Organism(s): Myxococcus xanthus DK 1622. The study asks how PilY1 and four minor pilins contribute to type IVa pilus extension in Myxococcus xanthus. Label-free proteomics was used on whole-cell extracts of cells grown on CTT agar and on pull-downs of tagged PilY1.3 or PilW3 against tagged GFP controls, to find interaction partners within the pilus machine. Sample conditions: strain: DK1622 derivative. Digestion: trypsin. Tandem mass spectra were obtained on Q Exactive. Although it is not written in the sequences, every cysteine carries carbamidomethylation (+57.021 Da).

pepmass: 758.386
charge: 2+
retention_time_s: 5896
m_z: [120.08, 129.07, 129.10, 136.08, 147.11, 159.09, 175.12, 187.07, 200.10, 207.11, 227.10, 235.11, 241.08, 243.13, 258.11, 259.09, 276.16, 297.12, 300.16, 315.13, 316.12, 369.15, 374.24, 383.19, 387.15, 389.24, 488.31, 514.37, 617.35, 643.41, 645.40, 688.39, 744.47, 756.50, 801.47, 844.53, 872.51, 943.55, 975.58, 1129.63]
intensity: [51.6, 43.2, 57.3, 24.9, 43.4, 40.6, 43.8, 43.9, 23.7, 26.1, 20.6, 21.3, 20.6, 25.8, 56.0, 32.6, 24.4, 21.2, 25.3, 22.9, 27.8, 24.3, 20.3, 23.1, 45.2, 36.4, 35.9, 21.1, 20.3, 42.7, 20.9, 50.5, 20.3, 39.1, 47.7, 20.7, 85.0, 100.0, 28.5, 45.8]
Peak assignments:
* 147.11 = y1
* 276.16 = y2
* 389.24 = y3
* 488.31 = y4
* 617.35 = y5
* 688.39 = y6
* 801.47 = y7
* 872.51 = y8
* 943.55 = y9
* 1129.63 = y10
* 129.07 = b2
* 258.11 = b3
* 387.15 = b4
* 129.10 = y1-H2O
* 187.07 = int GE
* 241.08 = int EE-H2O
* 243.13 = int LE
* 259.09 = int EE
* 300.16 = int AEV
* 316.12 = int GEE
* 159.09 = imm W
Candidates:
1) AGEEWAALAEVLEK (prob. 99%)
PTMs: none | Formula: C68H106N16O23 | Theoretical neutral mass: 1514.7617 Da | Cleavages seen: 12 of 13 | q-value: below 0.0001 | Protein's organism: Myxococcus xanthus | Measured neutral mass: 1514.757 Da